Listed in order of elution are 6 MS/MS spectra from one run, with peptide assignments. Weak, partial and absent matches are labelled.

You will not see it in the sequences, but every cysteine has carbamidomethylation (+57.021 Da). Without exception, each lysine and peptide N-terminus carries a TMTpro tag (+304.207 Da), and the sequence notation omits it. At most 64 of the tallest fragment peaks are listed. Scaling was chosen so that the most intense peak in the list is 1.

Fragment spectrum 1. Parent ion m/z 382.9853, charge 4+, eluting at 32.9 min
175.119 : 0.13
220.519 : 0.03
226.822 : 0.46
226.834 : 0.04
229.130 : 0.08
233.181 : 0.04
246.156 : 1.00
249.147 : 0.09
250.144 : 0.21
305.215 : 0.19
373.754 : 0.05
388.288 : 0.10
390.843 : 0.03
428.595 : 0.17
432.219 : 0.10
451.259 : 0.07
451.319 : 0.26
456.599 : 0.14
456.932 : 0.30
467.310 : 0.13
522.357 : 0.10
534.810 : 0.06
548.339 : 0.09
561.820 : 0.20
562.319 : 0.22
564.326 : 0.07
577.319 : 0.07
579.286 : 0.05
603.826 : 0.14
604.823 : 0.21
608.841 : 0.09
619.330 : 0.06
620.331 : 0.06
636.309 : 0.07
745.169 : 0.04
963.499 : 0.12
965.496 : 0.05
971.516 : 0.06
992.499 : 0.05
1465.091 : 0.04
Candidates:
1. RKGFADAR | 98%
Precursor mass error: -0.7 ppm | Order not fixed by the main ion series: A5-D6
Assignments:
175.119 : 0.13 y1+
220.519 : 0.03 ?
226.822 : 0.46 ?
226.834 : 0.04 ?
229.130 : 0.08 y2-NH3+
233.181 : 0.04 ?
246.156 : 1.00 y2+
249.147 : 0.09 ?
250.144 : 0.21 ?
305.215 : 0.19 whole tag
373.754 : 0.05 ?
388.288 : 0.10 ?
390.843 : 0.03 ?
428.595 : 0.17 b6+++
432.219 : 0.10 y4+
451.259 : 0.07 ?
451.319 : 0.26 ?
456.599 : 0.14 ?
456.932 : 0.30 ?
467.310 : 0.13 b3-NH3++
522.357 : 0.10 ?
534.810 : 0.06 y7++
548.339 : 0.09 ?
561.820 : 0.20 ?
562.319 : 0.22 ?
564.326 : 0.07 ?
577.319 : 0.07 ?
579.286 : 0.05 y5+
603.826 : 0.14 ?
604.823 : 0.21 ?
608.841 : 0.09 ?
619.330 : 0.06 ?
620.331 : 0.06 ?
636.309 : 0.07 y6+
745.169 : 0.04 ?
963.499 : 0.12 ?
965.496 : 0.05 ?
971.516 : 0.06 ?
992.499 : 0.05 ?
1465.091 : 0.04 ?

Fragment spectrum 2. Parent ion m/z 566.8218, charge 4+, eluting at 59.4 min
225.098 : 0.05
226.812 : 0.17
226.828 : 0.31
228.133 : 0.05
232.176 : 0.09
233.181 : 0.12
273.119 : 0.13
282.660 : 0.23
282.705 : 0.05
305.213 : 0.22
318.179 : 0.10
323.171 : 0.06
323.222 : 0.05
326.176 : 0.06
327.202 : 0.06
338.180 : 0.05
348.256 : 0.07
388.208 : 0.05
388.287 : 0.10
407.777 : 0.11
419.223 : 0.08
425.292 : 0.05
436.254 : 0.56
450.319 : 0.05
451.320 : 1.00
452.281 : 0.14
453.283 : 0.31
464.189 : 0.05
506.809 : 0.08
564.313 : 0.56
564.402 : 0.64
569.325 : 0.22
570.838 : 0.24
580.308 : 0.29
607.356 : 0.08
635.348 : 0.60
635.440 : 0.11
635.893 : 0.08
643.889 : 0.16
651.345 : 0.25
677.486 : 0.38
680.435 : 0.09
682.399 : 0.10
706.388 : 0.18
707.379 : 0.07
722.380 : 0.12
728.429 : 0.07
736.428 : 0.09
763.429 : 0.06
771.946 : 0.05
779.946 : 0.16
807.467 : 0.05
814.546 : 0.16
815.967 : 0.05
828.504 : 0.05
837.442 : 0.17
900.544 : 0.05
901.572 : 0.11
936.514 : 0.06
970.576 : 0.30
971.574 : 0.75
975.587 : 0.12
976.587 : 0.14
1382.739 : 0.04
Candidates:
1. M(ox)QAASGQLQQSHLLK | 99%
Precursor mass error: -1.0 ppm | Order not fixed by the main ion series: M1-Q2, G6-Q7, L8-Q10
Assignments:
225.098 : 0.05 ?
226.812 : 0.17 ?
226.828 : 0.31 ?
228.133 : 0.05 ?
232.176 : 0.09 ?
233.181 : 0.12 ?
273.119 : 0.13 SGQ internal
282.660 : 0.23 ?
282.705 : 0.05 y2++
305.213 : 0.22 whole tag
318.179 : 0.10 ?
323.171 : 0.06 ?
323.222 : 0.05 ?
326.176 : 0.06 ?
327.202 : 0.06 ?
338.180 : 0.05 SHL internal
348.256 : 0.07 ?
388.208 : 0.05 ?
388.287 : 0.10 ?
407.777 : 0.11 y4++
419.223 : 0.08 ?
425.292 : 0.05 ?
436.254 : 0.56 ?
450.319 : 0.05 ?
451.320 : 1.00 y1+
452.281 : 0.14 ?
453.283 : 0.31 ?
464.189 : 0.05 ?
506.809 : 0.08 y6-NH3++
564.313 : 0.56 ?
564.402 : 0.64 y2+
569.325 : 0.22 ?
570.838 : 0.24 y7-NH3++
580.308 : 0.29 b2+
607.356 : 0.08 ?
635.348 : 0.60 ?
635.440 : 0.11 ?
635.893 : 0.08 y8++
643.889 : 0.16 ?
651.345 : 0.25 b3+
677.486 : 0.38 y3+
680.435 : 0.09 ?
682.399 : 0.10 ?
706.388 : 0.18 ?
707.379 : 0.07 ?
722.380 : 0.12 b4+
728.429 : 0.07 y10++
736.428 : 0.09 ?
763.429 : 0.06 y11-NH3++
771.946 : 0.05 y11++
779.946 : 0.16 ?
807.467 : 0.05 y12++
814.546 : 0.16 y4+
815.967 : 0.05 ?
828.504 : 0.05 ?
837.442 : 0.17 ?
900.544 : 0.05 ?
901.572 : 0.11 y5+
936.514 : 0.06 ?
970.576 : 0.30 ?
971.574 : 0.75 ?
975.587 : 0.12 ?
976.587 : 0.14 ?
1382.739 : 0.04 ?

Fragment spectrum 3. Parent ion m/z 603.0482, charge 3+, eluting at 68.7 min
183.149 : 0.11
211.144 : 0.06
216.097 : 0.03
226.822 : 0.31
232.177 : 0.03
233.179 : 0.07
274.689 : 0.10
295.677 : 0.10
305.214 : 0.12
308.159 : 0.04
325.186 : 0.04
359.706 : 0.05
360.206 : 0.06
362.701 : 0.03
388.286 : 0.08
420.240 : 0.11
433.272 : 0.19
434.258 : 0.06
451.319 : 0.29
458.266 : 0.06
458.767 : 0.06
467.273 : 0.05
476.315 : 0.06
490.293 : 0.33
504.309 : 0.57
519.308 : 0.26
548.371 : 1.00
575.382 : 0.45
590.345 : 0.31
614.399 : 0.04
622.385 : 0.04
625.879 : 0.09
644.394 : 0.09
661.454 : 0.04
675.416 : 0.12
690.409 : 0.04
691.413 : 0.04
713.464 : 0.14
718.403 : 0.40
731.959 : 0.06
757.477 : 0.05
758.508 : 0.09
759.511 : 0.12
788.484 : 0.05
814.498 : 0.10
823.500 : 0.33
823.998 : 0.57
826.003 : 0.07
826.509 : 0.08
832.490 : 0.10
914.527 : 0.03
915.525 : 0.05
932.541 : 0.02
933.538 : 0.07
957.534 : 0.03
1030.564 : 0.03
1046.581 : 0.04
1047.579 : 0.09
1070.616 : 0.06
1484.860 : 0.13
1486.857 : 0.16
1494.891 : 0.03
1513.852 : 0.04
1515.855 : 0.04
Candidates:
1. KLEDVGVLVAR | 90%
Precursor mass error: +0.2 ppm | Order not fixed by the main ion series: E3-D4, V9-R11
Assignments:
183.149 : 0.11 ?
211.144 : 0.06 ?
216.097 : 0.03 ?
226.822 : 0.31 ?
232.177 : 0.03 ?
233.179 : 0.07 ?
274.689 : 0.10 ?
295.677 : 0.10 ?
305.214 : 0.12 whole tag
308.159 : 0.04 ?
325.186 : 0.04 ?
359.706 : 0.05 ?
360.206 : 0.06 ?
362.701 : 0.03 ?
388.286 : 0.08 ?
420.240 : 0.11 ?
433.272 : 0.19 ?
434.258 : 0.06 ?
451.319 : 0.29 ?
458.266 : 0.06 ?
458.767 : 0.06 ?
467.273 : 0.05 ?
476.315 : 0.06 ?
490.293 : 0.33 ?
504.309 : 0.57 ?
519.308 : 0.26 ?
548.371 : 1.00 ?
575.382 : 0.45 ?
590.345 : 0.31 ?
614.399 : 0.04 y6+
622.385 : 0.04 ?
625.879 : 0.09 b6++
644.394 : 0.09 ?
661.454 : 0.04 ?
675.416 : 0.12 b7++
690.409 : 0.04 ?
691.413 : 0.04 ?
713.464 : 0.14 y7+
718.403 : 0.40 ?
731.959 : 0.06 b8++
757.477 : 0.05 ?
758.508 : 0.09 ?
759.511 : 0.12 ?
788.484 : 0.05 ?
814.498 : 0.10 ?
823.500 : 0.33 ?
823.998 : 0.57 ?
826.003 : 0.07 ?
826.509 : 0.08 ?
832.490 : 0.10 ?
914.527 : 0.03 ?
915.525 : 0.05 ?
932.541 : 0.02 ?
933.538 : 0.07 ?
957.534 : 0.03 y9+
1030.564 : 0.03 ?
1046.581 : 0.04 ?
1047.579 : 0.09 ?
1070.616 : 0.06 y10+
1484.860 : 0.13 ?
1486.857 : 0.16 ?
1494.891 : 0.03 ?
1513.852 : 0.04 ?
1515.855 : 0.04 ?
Probably mixed in: DVAQLTNPLPK/3 at m/z 602.03, with 451.319: y1+, 519.308: b2+, 548.371: y2+, 590.345: b3+, 661.454: y3+, 718.403: b4+, 758.508: y4+, 932.541: b6+, 1046.581: b7+

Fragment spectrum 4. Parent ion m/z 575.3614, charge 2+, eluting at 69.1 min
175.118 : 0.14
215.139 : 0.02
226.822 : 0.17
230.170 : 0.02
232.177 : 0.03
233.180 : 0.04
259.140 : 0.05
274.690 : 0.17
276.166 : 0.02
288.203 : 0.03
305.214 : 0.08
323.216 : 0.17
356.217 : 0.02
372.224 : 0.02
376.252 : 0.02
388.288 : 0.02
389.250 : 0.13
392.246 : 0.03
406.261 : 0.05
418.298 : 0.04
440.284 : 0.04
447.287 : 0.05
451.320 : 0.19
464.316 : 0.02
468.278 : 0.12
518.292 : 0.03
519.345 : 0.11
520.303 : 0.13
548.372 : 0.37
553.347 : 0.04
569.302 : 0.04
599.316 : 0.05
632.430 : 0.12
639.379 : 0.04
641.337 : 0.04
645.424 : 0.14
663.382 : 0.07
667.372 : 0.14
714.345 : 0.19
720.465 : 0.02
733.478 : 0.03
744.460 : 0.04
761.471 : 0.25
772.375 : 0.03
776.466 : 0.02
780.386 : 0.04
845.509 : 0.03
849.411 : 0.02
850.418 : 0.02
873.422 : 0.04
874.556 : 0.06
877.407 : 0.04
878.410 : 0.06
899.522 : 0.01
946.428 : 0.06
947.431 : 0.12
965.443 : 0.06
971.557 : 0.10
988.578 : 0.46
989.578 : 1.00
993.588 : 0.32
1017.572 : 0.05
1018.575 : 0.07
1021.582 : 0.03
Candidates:
1. TLLELTR | 85%
Precursor mass error: -0.6 ppm | Order not fixed by the main ion series: none
Assignments:
175.118 : 0.14 y1+
215.139 : 0.02 ?
226.822 : 0.17 ?
230.170 : 0.02 ?
232.177 : 0.03 ?
233.180 : 0.04 ?
259.140 : 0.05 y2-NH3+
274.690 : 0.17 ?
276.166 : 0.02 y2+
288.203 : 0.03 ?
305.214 : 0.08 whole tag
323.216 : 0.17 ?
356.217 : 0.02 ?
372.224 : 0.02 y3-NH3+
376.252 : 0.02 ?
388.288 : 0.02 ?
389.250 : 0.13 y3+
392.246 : 0.03 ?
406.261 : 0.05 b1+
418.298 : 0.04 ?
440.284 : 0.04 ?
447.287 : 0.05 ?
451.320 : 0.19 ?
464.316 : 0.02 ?
468.278 : 0.12 ?
518.292 : 0.03 y4+
519.345 : 0.11 b2+
520.303 : 0.13 ?
548.372 : 0.37 ?
553.347 : 0.04 ?
569.302 : 0.04 ?
599.316 : 0.05 ?
632.430 : 0.12 b3+
639.379 : 0.04 ?
641.337 : 0.04 ?
645.424 : 0.14 ?
663.382 : 0.07 ?
667.372 : 0.14 ?
714.345 : 0.19 ?
720.465 : 0.02 ?
733.478 : 0.03 a4+
744.460 : 0.04 y6+
761.471 : 0.25 b4+
772.375 : 0.03 ?
776.466 : 0.02 ?
780.386 : 0.04 ?
845.509 : 0.03 ?
849.411 : 0.02 ?
850.418 : 0.02 ?
873.422 : 0.04 ?
874.556 : 0.06 b5+
877.407 : 0.04 ?
878.410 : 0.06 ?
899.522 : 0.01 ?
946.428 : 0.06 ?
947.431 : 0.12 ?
965.443 : 0.06 ?
971.557 : 0.10 ?
988.578 : 0.46 ?
989.578 : 1.00 ?
993.588 : 0.32 ?
1017.572 : 0.05 ?
1018.575 : 0.07 ?
1021.582 : 0.03 ?

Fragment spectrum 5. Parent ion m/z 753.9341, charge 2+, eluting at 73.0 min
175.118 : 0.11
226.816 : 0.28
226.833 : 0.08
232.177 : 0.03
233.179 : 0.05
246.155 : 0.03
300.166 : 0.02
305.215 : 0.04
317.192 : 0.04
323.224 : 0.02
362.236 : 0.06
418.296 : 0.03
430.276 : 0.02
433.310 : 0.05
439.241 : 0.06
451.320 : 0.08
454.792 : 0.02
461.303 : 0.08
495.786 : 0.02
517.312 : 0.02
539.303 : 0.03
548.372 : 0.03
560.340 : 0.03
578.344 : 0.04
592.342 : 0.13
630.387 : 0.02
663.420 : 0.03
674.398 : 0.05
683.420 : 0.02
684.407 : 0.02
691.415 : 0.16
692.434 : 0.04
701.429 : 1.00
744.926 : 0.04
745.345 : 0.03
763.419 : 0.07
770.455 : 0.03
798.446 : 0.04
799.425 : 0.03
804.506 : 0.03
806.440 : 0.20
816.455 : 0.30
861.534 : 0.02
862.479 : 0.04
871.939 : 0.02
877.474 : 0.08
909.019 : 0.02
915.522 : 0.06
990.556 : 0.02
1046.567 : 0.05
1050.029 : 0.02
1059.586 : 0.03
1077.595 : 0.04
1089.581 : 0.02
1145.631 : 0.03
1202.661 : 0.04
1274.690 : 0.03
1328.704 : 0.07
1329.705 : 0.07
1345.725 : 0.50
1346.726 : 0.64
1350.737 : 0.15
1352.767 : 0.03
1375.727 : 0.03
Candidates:
1. MVGVEGLLSAAR | 65%
2. MVVGEGLLSAAR | 5%
Assignments (top candidate):
175.118 : 0.11 y1+
226.816 : 0.28 ?
226.833 : 0.08 ?
232.177 : 0.03 ?
233.179 : 0.05 ?
246.155 : 0.03 y2+
300.166 : 0.02 y3-NH3+
305.215 : 0.04 whole tag
317.192 : 0.04 y3+
323.224 : 0.02 ?
362.236 : 0.06 ?
418.296 : 0.03 ?
430.276 : 0.02 ?
433.310 : 0.05 ?
439.241 : 0.06 ?
451.320 : 0.08 ?
454.792 : 0.02 ?
461.303 : 0.08 ?
495.786 : 0.02 ?
517.312 : 0.02 y5+
539.303 : 0.03 ?
548.372 : 0.03 ?
560.340 : 0.03 ?
578.344 : 0.04 ?
592.342 : 0.13 b3+
630.387 : 0.02 y6+
663.420 : 0.03 a4+
674.398 : 0.05 ?
683.420 : 0.02 ?
684.407 : 0.02 ?
691.415 : 0.16 b4+
692.434 : 0.04 ?
701.429 : 1.00 ?
744.926 : 0.04 prec-H2O++
745.345 : 0.03 ?
763.419 : 0.07 ?
770.455 : 0.03 ?
798.446 : 0.04 y8-H2O+
799.425 : 0.03 y8-NH3+
804.506 : 0.03 ?
806.440 : 0.20 ?
816.455 : 0.30 y8+
861.534 : 0.02 ?
862.479 : 0.04 ?
871.939 : 0.02 ?
877.474 : 0.08 b6+
909.019 : 0.02 ?
915.522 : 0.06 y9+
990.556 : 0.02 b7+
1046.567 : 0.05 ?
1050.029 : 0.02 ?
1059.586 : 0.03 ?
1077.595 : 0.04 ?
1089.581 : 0.02 ?
1145.631 : 0.03 ?
1202.661 : 0.04 ?
1274.690 : 0.03 ?
1328.704 : 0.07 ?
1329.705 : 0.07 ?
1345.725 : 0.50 ?
1346.726 : 0.64 ?
1350.737 : 0.15 ?
1352.767 : 0.03 ?
1375.727 : 0.03 ?

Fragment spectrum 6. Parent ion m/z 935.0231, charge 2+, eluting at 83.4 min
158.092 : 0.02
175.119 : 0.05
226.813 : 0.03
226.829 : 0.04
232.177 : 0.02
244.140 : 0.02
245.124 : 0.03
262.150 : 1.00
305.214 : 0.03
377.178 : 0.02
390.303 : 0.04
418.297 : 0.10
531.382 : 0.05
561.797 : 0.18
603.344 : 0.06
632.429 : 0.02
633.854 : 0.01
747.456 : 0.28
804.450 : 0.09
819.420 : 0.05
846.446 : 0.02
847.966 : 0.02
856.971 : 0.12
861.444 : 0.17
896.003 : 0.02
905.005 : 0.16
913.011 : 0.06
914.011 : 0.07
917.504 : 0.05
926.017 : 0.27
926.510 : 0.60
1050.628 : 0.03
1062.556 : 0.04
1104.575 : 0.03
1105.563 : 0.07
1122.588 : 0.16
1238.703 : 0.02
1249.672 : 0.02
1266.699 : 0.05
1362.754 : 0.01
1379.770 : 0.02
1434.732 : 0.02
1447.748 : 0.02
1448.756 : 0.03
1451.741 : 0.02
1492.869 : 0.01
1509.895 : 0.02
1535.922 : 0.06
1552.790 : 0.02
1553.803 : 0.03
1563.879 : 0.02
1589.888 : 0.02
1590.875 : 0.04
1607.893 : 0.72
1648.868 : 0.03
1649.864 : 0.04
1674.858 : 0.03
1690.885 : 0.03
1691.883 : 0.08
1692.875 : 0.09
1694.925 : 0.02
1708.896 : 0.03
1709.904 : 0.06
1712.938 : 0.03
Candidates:
1. LLTDFRSELLDSR | 99%
Precursor mass error: -0.6 ppm | Order not fixed by the main ion series: F5-R6, S7-E8
Assignments:
158.092 : 0.02 y1-NH3+
175.119 : 0.05 y1+
226.813 : 0.03 ?
226.829 : 0.04 ?
232.177 : 0.02 ?
244.140 : 0.02 y2-H2O+
245.124 : 0.03 y2-NH3+
262.150 : 1.00 y2+
305.214 : 0.03 whole tag
377.178 : 0.02 y3+
390.303 : 0.04 a1+
418.297 : 0.10 b1+
531.382 : 0.05 b2+
561.797 : 0.18 y9++
603.344 : 0.06 y5+
632.429 : 0.02 b3+
633.854 : 0.01 b8++
747.456 : 0.28 b4+
804.450 : 0.09 b11++
819.420 : 0.05 y7+
846.446 : 0.02 ?
847.966 : 0.02 b12++
856.971 : 0.12 ?
861.444 : 0.17 ?
896.003 : 0.02 ?
905.005 : 0.16 ?
913.011 : 0.06 ?
914.011 : 0.07 ?
917.504 : 0.05 ?
926.017 : 0.27 prec-H2O++
926.510 : 0.60 prec-NH3++
1050.628 : 0.03 b6+
1062.556 : 0.04 ?
1104.575 : 0.03 y9-H2O+
1105.563 : 0.07 y9-NH3+
1122.588 : 0.16 y9+
1238.703 : 0.02 a8+
1249.672 : 0.02 b8-NH3+
1266.699 : 0.05 b8+
1362.754 : 0.01 b9-NH3+
1379.770 : 0.02 b9+
1434.732 : 0.02 y12-NH3+
1447.748 : 0.02 ?
1448.756 : 0.03 ?
1451.741 : 0.02 y12+
1492.869 : 0.01 b10+
1509.895 : 0.02 ?
1535.922 : 0.06 ?
1552.790 : 0.02 ?
1553.803 : 0.03 ?
1563.879 : 0.02 ?
1589.888 : 0.02 b11-H2O+
1590.875 : 0.04 b11-NH3+
1607.893 : 0.72 b11+
1648.868 : 0.03 ?
1649.864 : 0.04 ?
1674.858 : 0.03 ?
1690.885 : 0.03 ?
1691.883 : 0.08 ?
1692.875 : 0.09 ?
1694.925 : 0.02 b12+
1708.896 : 0.03 ?
1709.904 : 0.06 ?
1712.938 : 0.03 ?

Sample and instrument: Digestion: trypsin. Tandem mass spectra were obtained on Orbitrap Fusion Lumos.